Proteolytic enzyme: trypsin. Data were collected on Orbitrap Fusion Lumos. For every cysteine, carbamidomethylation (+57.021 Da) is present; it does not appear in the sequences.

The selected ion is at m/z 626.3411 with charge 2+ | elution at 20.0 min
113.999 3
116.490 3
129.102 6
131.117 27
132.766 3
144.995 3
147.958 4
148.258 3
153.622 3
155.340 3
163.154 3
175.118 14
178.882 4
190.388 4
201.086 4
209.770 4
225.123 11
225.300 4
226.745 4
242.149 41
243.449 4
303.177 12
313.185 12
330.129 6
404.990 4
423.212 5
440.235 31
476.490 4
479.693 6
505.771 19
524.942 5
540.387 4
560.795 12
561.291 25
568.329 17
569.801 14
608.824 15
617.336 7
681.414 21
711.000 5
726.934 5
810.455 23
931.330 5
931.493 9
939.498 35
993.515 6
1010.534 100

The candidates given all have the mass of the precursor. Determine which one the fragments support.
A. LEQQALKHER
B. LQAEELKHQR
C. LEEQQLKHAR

Answer: B, LQAEELKHQR.

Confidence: 0.99
Peak assignments: 175.118 [y1+] | 303.177 [y2+] | 440.235 [y3+] | 568.329 [y4+] | 681.414 [y5+] | 810.455 [y6+] | 939.498 [y7+] | 1010.534 [y8+] | 505.771 [y8++] | 569.801 [y9++] | 242.149 [b2+] | 313.185 [b3+] | 423.212 [y3-NH3+] | 993.515 [y8-NH3+] | 560.795 [y9-H2O++] | 561.291 [y9-NH3++] | 225.123 [b2-NH3+] | 931.493 [b8-H2O+] | 617.336 [p-H2O++] | 201.086 [AE internal] | 330.129 [AEE internal]